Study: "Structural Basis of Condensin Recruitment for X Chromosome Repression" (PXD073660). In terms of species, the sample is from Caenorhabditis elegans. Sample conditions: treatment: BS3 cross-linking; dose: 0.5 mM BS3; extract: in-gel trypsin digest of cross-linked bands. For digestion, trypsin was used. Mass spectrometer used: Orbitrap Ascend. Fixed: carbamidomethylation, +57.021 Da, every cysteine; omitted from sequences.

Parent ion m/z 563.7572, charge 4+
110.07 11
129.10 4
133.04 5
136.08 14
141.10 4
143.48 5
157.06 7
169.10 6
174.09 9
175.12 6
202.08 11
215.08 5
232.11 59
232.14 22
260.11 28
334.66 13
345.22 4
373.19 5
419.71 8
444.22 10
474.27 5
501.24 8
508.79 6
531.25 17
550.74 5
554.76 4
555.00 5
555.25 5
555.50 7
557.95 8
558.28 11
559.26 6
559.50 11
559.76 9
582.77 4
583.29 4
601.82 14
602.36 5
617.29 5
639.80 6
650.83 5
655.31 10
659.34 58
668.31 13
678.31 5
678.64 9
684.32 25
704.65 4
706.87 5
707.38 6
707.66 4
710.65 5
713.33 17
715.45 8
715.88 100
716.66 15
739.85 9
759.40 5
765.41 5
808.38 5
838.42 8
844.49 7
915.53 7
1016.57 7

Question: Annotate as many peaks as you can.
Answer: H immonium = 110.07 | Y immonium = 136.08 | y3++ = 174.09 | y1 = 175.12 | b2 = 202.08 | y2 = 232.14 | y6++ = 334.66 | y8++ = 419.71 | y4 = 444.22 | y9++ = 501.24 | y5 = 531.25 | precursor-H2O++++ = 559.26 | precursor-NH3++++ = 559.50 | precursor-NH3++++ isotope = 559.76 | y10++ = 582.77 | y16+++ = 617.29 | y11++ = 639.80 | y17+++ = 655.31 | y6 = 668.31 | y18+++ = 684.32 | y19+++ = 713.33 | y13++ = 739.85 | y14++ = 808.38 | y8 = 838.42

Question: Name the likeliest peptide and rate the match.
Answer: NSSNSFHSLNYYGIHSPDGR
Posterior probability: 99%

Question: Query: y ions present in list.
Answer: y1, y2, y3, y4, y5, y6, y8, y9, y10, y11, y13, y14, y16, y17, y18 and y19.

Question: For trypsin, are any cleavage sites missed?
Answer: No.

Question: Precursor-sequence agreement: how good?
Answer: The calculated value is m/z 563.7583, and the resulting error is -2.0 ppm.